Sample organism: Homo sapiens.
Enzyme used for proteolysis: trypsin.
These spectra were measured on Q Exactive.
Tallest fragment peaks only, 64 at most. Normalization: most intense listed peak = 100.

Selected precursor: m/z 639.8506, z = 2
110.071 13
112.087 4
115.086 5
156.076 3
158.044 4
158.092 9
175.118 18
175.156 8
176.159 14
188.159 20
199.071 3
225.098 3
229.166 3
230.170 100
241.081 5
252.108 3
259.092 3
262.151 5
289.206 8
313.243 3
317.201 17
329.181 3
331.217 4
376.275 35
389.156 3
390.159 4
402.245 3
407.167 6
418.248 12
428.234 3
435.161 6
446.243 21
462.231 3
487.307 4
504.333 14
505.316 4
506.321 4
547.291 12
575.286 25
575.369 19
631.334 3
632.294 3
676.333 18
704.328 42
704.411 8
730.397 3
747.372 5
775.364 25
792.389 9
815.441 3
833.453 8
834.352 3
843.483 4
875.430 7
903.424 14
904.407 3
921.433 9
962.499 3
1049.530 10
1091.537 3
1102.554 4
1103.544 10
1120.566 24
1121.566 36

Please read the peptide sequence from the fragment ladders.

Precursor m/z = 639.8506, charge = 2+, neutral mass = 1277.687 Da.

y series, C-terminal residue first, counted from water plus a proton (19.018):
y1 376.275: +357.257 = K(+229.16)
y2 504.333: +128.058 = Q
y3 575.369: +71.036 = A
y4 704.411: +129.042 = E
y5 833.453: +129.042 = E
y6 962.499: +129.046 = E
End of the y ladder to MH+: 316.19 = S with the terminal +229.16

The b-ion series, read from the N-terminus, with a start of 1.007 (one proton):
b1 317.201: +316.194 = S with the terminal +229.16
b2 446.243: +129.042 = E
b3 575.286: +129.043 = E
b4 704.328: +129.042 = E
b5 775.364: +71.036 = A
b6 903.424: +128.060 = Q
Delta (MH+ - H2O - last b): 357.26 = K(+229.16)

[TMT6plex]-SEEEAQK[TMT6plex] matches; calculated mass 1277.687 Da.

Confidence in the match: confident, 99%
Peak labels:
230.170 cleaved tag
289.206 a1
317.201 b1
376.275 y1
418.248 a2
428.234 b2-18
446.243 b2
487.307 y2-17
504.333 y2
547.291 a3
575.286 b3
575.369 y3
631.334 precursor-17^2
676.333 a4
704.328 b4
704.411 y4
747.372 a5
775.364 b5
815.441 y5-18
833.453 y5
875.430 a6
903.424 b6
962.499 y6